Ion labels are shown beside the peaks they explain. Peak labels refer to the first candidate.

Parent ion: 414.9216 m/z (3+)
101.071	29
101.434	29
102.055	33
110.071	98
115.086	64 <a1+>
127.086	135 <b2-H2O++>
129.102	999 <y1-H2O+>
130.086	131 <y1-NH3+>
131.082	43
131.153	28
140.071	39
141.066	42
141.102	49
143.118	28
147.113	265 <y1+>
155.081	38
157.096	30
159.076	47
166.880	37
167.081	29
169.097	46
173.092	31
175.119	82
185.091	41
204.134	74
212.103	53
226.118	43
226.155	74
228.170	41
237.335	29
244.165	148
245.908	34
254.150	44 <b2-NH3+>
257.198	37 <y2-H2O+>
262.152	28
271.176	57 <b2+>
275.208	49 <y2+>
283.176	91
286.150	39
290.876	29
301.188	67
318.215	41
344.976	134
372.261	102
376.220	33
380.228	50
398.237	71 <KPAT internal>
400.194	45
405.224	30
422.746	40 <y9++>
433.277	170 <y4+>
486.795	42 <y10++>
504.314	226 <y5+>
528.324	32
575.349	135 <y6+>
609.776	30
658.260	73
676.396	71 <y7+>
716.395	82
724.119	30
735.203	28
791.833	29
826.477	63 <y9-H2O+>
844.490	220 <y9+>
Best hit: (+43.01)-VKKPATAAGTKK 99%
Modifications: carbamylation on the N-terminus
Share of listed intensity explained: 55%
Backbone bonds with an ion: 8 of 11
Protein: Histone H1.3 (H1-3, P16402)
Residues: 159-170
Organism: Homo sapiens
Residues whose order the peaks leave open: V1-K2, P4-A5, G9-T10

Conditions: Taxon: Homo sapiens. Experimental condition: clinical group: histologically normal; time: adult; material: CD4+ T cells; extract: SDS-PAGE gel protein fractionation; method: gel fractionation, LTQ Orbitrap Velos; fraction: 14. enzyme=trypsin. Fragmented using HCD.